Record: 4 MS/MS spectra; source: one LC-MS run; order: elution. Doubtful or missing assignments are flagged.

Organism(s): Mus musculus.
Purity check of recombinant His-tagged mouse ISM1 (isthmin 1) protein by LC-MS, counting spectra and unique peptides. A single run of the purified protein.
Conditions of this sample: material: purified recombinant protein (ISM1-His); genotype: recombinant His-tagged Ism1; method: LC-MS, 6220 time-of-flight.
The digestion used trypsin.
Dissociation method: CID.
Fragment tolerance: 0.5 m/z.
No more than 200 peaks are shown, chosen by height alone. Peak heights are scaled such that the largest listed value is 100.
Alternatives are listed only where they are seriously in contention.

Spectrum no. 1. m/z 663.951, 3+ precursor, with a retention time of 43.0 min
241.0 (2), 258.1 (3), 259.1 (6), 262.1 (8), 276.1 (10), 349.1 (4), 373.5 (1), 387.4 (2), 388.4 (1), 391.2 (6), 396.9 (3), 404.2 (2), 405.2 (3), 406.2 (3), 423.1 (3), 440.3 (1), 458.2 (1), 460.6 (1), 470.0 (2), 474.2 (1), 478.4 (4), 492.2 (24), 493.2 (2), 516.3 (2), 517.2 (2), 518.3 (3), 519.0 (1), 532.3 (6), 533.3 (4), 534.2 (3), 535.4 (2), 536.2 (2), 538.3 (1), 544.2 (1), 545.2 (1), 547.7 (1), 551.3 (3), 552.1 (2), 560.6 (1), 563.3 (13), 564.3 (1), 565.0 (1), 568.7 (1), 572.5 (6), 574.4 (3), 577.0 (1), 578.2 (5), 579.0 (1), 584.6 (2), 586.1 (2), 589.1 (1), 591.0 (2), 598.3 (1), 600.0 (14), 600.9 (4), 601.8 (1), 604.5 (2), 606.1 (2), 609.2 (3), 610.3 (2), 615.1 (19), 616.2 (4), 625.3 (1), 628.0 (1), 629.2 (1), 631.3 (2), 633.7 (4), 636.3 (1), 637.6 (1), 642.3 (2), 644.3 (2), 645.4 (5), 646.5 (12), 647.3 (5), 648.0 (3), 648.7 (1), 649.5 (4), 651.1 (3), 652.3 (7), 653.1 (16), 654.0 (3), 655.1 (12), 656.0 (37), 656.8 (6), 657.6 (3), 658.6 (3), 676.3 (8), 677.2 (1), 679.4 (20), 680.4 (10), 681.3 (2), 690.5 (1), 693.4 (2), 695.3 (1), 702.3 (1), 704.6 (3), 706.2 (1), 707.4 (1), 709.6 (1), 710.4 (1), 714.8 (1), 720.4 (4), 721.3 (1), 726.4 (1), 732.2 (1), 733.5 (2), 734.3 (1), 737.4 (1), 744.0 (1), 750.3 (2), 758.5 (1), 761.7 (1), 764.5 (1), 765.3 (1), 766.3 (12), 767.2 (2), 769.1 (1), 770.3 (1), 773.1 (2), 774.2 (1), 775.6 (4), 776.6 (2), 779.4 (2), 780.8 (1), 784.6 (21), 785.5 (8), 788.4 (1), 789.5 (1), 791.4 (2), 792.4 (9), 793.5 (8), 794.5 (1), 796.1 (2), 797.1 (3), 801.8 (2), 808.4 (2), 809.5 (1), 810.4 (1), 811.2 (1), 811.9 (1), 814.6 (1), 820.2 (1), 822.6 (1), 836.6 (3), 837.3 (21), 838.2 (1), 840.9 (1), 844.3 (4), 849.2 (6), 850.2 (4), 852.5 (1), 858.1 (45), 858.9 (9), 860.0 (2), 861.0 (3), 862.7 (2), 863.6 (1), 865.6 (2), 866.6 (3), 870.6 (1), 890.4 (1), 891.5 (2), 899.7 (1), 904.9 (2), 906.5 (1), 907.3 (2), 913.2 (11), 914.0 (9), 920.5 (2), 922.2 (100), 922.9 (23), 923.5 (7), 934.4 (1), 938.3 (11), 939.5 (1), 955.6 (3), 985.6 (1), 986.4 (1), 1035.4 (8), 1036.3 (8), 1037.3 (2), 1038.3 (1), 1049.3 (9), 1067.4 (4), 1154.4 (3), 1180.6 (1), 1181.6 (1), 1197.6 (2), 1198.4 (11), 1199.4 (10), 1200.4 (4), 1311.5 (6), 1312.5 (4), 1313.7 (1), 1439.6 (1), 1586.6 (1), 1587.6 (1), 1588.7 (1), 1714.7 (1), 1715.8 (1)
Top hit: C[+71.0371]TESPSDEDYIKQFQE (prob. 0.90)
Protein: Isthmin-1 (Ism1, A2ATD1)
Organism: Mus musculus
Fragment annotation: 922.2 -> b15 2+, 858.1 -> y14 2+ or b14 2+, 656.0 -> b11 2+, 492.2 -> b4, 784.6 -> b13 2+ or y13-H2O 2+, 679.4 -> y5, 600.0 -> b10 2+, 913.2 -> b15-H2O 2+ or b15-NH3 2+, 1198.4 -> b10, 276.1 -> y2 or b2, 680.4 -> y5 iso1, 792.4 -> y6, 676.3 -> b6, 1035.4 -> b9, 1311.5 -> b11, 1312.5 -> b11 iso1, 720.4 -> b12 2+, 518.3 -> b9 2+, 955.6 -> y7, 551.3 -> y4, 423.1 -> y3, 493.2 -> b4 iso1, 677.2 -> b6 iso1

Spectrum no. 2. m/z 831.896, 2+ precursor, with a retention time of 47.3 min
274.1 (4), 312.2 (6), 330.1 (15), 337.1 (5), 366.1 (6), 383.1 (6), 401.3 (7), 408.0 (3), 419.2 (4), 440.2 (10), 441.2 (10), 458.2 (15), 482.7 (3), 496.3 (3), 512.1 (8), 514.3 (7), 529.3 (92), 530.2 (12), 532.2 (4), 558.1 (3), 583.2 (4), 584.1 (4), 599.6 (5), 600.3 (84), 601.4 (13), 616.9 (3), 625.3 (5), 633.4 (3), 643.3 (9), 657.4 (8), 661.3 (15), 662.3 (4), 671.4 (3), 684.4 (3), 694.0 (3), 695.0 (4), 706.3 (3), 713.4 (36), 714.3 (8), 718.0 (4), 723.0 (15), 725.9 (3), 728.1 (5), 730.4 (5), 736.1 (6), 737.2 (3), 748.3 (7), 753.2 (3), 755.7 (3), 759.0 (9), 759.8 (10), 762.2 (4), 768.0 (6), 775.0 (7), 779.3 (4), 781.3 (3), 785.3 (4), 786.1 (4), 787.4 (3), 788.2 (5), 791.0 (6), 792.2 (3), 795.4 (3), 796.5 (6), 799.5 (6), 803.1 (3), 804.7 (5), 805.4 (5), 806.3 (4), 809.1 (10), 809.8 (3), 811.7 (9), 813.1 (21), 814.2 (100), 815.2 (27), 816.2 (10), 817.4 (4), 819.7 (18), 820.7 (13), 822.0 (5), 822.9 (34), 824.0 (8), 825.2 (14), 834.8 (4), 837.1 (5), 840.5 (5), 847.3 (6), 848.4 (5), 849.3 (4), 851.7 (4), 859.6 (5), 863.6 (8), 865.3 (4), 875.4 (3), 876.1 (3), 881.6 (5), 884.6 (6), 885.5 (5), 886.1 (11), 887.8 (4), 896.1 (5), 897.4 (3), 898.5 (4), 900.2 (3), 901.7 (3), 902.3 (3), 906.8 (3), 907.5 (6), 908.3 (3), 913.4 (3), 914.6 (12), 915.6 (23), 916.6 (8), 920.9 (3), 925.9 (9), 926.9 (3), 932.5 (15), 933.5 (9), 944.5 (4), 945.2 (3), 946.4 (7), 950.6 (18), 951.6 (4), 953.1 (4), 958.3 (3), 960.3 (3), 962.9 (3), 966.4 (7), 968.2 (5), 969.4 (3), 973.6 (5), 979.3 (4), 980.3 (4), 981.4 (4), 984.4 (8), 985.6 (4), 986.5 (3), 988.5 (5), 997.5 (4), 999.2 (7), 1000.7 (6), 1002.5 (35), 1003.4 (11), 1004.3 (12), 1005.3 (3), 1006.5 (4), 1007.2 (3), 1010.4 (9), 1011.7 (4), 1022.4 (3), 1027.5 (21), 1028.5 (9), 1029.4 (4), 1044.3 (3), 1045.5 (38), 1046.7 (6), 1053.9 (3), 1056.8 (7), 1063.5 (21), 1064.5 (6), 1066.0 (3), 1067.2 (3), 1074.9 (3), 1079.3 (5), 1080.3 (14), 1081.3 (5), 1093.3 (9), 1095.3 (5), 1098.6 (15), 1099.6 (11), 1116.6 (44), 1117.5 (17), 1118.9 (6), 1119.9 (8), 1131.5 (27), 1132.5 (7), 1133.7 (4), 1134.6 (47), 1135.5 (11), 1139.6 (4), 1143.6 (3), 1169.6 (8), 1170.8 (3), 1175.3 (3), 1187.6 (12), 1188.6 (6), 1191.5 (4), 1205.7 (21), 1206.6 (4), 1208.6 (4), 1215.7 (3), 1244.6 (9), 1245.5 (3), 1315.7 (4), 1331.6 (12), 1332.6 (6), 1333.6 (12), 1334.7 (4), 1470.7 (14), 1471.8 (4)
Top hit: SMLSLESTTLAAQHC[+71.0371] (prob. 0.90)
Protein: Isthmin-1 (Ism1, A2ATD1)
Organism: Mus musculus
Fragment annotation: 529.3 -> y4, 600.3 -> y5, 1134.6 -> b11, 1116.6 -> b11-H2O, 1045.5 -> b10-H2O, 713.4 -> y6, 1002.5 -> y9, 822.9 -> parent-H2O 2+, 1131.5 -> y10, 915.6 -> y8, 1063.5 -> b10, 1205.7 -> b12, 950.6 -> b9, 1117.5 -> b11-H2O iso1, 330.1 -> y2, 932.5 -> b9-H2O, 661.3 -> b6, 723.0 -> y13 2+, 458.2 -> y3, 1470.7 -> b14, 601.4 -> y5 iso1, 1331.6 -> y12, 1187.6 -> b12-H2O, 530.2 -> y4 iso1, 1333.6 -> b13, 1003.4 -> y9 iso1, 1135.5 -> b11 iso1, 440.2 -> y3-H2O, 643.3 -> b6-H2O, 933.5 -> b9-H2O iso1, 1244.6 -> y11, 714.3 -> y6 iso1, 916.6 -> y8 iso1, 1132.5 -> y10 iso1, 748.3 -> b7, 514.3 -> b5-H2O, 1188.6 -> b12-H2O iso1, 1064.5 -> b10 iso1, 1332.6 -> y12 iso1, 312.2 -> y2-H2O, 730.4 -> b7-H2O, 1471.8 -> b14 iso1, 951.6 -> b9 iso1, 1334.7 -> b13 iso1, 419.2 -> b4, 532.2 -> b5, 898.5 -> y8-NH3, 662.3 -> b6 iso1, 1315.7 -> b13-H2O, 583.2 -> y5-NH3, 1206.6 -> b12 iso1, 1245.5 -> y11 iso1

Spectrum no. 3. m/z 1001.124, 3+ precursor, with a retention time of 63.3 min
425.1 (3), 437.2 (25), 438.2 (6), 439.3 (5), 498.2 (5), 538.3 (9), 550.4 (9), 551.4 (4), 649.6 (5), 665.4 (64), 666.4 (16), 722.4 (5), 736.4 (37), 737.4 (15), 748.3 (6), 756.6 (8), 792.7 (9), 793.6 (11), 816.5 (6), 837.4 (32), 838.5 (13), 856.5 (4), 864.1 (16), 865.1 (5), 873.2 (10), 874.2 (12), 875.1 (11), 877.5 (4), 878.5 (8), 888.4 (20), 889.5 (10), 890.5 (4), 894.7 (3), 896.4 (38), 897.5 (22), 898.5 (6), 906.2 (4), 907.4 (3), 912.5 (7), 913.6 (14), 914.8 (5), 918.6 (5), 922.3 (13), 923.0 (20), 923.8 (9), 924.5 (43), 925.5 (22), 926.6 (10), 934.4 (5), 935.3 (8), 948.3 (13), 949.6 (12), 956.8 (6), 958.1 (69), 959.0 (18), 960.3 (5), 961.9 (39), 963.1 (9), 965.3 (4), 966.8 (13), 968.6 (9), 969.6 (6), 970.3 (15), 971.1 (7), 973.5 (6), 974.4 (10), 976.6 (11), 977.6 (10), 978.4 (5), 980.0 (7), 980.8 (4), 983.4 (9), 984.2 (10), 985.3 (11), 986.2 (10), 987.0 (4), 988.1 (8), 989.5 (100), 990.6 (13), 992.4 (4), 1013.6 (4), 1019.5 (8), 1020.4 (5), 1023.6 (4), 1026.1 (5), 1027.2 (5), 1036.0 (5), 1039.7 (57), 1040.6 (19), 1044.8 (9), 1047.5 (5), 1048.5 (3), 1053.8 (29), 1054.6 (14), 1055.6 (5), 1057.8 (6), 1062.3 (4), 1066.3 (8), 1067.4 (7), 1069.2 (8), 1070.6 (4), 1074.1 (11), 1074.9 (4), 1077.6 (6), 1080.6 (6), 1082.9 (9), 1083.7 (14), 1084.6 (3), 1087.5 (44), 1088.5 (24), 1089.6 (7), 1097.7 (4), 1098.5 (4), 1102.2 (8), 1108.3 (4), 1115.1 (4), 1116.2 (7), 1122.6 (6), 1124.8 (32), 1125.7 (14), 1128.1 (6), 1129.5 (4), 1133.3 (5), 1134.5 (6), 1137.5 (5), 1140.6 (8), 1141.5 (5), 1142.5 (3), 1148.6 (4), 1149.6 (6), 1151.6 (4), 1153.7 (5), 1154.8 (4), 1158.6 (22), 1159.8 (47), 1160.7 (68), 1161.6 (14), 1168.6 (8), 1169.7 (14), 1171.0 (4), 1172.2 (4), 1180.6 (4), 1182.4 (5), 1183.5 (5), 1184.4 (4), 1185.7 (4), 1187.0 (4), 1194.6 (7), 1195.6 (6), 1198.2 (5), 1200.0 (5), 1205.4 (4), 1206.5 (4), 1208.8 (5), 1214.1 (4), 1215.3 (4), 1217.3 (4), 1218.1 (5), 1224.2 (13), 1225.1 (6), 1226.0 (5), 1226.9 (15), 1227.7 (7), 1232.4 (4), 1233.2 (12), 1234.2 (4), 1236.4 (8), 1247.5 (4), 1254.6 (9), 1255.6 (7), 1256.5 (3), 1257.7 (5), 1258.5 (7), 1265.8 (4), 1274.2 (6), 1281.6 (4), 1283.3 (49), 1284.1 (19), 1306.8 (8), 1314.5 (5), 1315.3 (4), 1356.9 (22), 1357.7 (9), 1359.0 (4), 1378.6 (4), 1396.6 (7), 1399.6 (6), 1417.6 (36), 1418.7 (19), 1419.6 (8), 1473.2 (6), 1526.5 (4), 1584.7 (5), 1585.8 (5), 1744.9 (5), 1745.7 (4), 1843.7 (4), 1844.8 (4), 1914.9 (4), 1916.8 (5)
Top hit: VIN[-17.0265]DLPSC[+71.0371]PC[+71.0371]SYPTEVAYSTADIFDR (prob. 0.35)
Fragment annotation: 958.1 -> b17 2+, 665.4 -> y5, 1039.7 -> b18 2+, 1283.3 -> b23 2+, 1087.5 -> y9, 924.5 -> y8, 896.4 -> b8, 736.4 -> y6, 1417.6 -> b12, 1124.8 -> b20-H2O 2+, 837.4 -> y7, 1053.8 -> y18 2+, 437.2 -> y3, 1088.5 -> y9 iso1, 1356.9 -> b24 2+, 1158.6 -> y10, 897.5 -> b8 iso1, 925.5 -> y8 iso1, 1418.7 -> b12 iso1, 666.4 -> y5 iso1, 864.1 -> b15-H2O 2+, 1226.9 -> b22 2+, 737.4 -> y6 iso1, 913.6 -> b16-H2O 2+, 922.3 -> b16 2+, 838.5 -> y7 iso1, 1074.1 -> b19-H2O 2+, 873.2 -> b15 2+, 1082.9 -> b19 2+, 538.3 -> b5, 550.4 -> y4, 1254.6 -> b11, 878.5 -> b8-H2O, 1255.6 -> b11 iso1, 438.2 -> y3 iso1, 1399.6 -> b12-H2O, 722.4 -> b7, 1257.7 -> y11, 1584.7 -> y14, 1744.9 -> b15, 1585.8 -> y14 iso1, 1745.7 -> b15 iso1, 551.4 -> y4 iso1, 1914.9 -> b17

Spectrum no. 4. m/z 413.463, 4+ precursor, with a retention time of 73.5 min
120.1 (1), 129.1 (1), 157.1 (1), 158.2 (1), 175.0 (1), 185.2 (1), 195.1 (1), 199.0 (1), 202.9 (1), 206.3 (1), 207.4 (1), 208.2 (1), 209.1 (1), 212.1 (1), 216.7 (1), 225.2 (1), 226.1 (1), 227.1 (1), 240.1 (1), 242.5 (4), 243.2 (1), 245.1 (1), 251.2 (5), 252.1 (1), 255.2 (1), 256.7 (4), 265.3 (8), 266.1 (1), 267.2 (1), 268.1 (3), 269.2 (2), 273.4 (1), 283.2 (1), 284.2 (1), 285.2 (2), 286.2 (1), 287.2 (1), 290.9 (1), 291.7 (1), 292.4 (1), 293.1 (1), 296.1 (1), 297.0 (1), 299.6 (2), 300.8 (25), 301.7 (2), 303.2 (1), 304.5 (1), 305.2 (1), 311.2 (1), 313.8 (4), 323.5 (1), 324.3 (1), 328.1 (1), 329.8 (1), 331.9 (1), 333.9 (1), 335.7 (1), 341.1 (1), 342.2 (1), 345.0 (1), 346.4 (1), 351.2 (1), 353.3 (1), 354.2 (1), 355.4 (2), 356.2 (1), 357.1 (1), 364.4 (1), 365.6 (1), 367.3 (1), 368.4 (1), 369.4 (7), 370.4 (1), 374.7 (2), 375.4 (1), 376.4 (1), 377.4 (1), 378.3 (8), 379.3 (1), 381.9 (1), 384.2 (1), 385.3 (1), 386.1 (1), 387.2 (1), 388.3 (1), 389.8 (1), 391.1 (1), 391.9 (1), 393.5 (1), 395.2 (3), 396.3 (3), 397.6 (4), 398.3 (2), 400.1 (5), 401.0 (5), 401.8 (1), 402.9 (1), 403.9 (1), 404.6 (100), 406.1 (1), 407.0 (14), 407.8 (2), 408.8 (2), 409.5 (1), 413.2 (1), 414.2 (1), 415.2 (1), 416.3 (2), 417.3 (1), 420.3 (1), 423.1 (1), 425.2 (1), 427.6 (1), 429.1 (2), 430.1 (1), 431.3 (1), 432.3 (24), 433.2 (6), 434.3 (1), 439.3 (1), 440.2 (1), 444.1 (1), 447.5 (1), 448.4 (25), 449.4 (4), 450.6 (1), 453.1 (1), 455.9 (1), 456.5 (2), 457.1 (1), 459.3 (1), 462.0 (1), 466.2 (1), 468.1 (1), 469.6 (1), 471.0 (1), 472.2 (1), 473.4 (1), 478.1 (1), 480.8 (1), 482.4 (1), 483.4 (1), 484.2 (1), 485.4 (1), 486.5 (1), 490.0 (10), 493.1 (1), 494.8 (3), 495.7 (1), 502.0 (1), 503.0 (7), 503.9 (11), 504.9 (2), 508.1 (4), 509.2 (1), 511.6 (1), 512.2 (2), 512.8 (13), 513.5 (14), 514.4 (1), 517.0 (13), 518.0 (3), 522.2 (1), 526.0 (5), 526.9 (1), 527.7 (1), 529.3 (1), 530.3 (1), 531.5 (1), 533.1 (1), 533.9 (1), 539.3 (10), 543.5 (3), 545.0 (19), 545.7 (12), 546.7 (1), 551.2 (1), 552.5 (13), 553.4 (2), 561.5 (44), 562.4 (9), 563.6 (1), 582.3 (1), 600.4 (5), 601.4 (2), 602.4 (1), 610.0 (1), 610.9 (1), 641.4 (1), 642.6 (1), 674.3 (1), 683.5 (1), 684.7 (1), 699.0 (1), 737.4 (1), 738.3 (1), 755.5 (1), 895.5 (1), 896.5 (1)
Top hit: QRFPPETGHPSLQR picked at isotope +1 (prob. 0.35) / Q[Deamidated]RFPPETGHPSLQR (prob. 0.35)
Fragment annotation (best match): 404.6 -> a3, 561.5 -> y10 2+, 448.4 -> y8 2+ or b8-H2O 2+, 300.8 -> y5 2+, 432.3 -> b3, 407.0 -> y11 3+, 512.8 -> y9 2+, 517.0 -> b9-H2O 2+, 552.5 -> y10-H2O 2+, 503.9 -> y9-H2O 2+, 265.3 -> b4 2+, 378.3 -> b6 2+, 433.2 -> b3 iso1, 600.4 -> y5, 526.0 -> b9 2+, 313.8 -> b5 2+, 268.1 -> b2-NH3, 601.4 -> y5 iso1